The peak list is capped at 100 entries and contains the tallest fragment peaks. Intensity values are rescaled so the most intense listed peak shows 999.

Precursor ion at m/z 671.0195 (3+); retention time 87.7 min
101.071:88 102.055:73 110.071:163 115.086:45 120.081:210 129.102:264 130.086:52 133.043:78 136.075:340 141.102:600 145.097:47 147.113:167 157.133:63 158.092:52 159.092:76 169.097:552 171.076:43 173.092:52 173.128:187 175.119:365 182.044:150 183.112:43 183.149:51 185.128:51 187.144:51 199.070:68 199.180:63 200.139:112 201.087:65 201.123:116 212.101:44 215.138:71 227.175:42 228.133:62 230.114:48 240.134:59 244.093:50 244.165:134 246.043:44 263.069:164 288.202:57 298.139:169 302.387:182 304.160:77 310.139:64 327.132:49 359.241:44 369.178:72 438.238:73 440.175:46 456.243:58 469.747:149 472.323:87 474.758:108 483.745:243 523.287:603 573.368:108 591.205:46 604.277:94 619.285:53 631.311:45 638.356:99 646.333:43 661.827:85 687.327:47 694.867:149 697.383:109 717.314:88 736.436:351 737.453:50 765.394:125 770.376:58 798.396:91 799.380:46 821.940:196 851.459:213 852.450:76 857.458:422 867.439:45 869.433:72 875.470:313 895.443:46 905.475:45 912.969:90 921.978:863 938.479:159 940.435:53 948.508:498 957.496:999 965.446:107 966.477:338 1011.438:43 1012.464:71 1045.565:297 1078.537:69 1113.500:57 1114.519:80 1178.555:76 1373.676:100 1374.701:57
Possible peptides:
1. PAEALRPAC[Carbamidomethyl]PPDYTLALR 99%
Modified residues: carbamidomethylation on C9 | Calculated monoisotopic mass: 2010.0357 Da | Precursor error: +0.5 ppm | Bond coverage: 15 of 17 | Precursor neutral mass: 2010.037 Da | Cleavage: one end was not made by the enzyme
Ions assigned: y17^2 = 957.496 | y16^2 = 921.978 | y9^2 = 523.287 | a2 = 141.102 | b2 = 169.097 | y8 = 948.508 | y15^2 = 857.458 | y1 = 175.119 | y6 = 736.436 | immonium Y = 136.075 | b9 = 966.477 | y9 = 1045.565 | b9^2 = 483.745 | y7 = 851.459 | y14^2 = 821.940 | b3 = 298.139 | a9 = 938.479 | y13^2 = 765.394 | y8^2 = 474.758 | y5 = 573.368 | y12 = 1373.676 | b6 = 638.356 | y16-H2O^2 = 912.969 | y4 = 472.323 | immonium C(cam) = 133.043 | y7 iso1 = 852.450 | immonium E = 102.055 | b4 = 369.178 | TL internal = 215.138 | AE internal = 201.087 | PPD internal = 310.139 | AL-CO internal = 157.133 | b14^2 = 770.376 | y12 iso1 = 1374.701 | y2 = 288.202 | AE-CO internal = 173.092 | y1-NH3 = 158.092 | AL internal = 185.128 | TL-CO internal = 187.144 | PPDYTL internal = 687.327 | y3 = 359.241

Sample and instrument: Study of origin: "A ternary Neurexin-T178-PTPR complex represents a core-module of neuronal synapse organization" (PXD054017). Species in the dataset: Mus musculus and Rattus norvegicus. Recorded for this sample: material: brain membrane fraction; treatment: none (input membranes); method: Q Exactive HF-X, HCD top25. Digest: trypsin. Precursor fragmentation: HCD.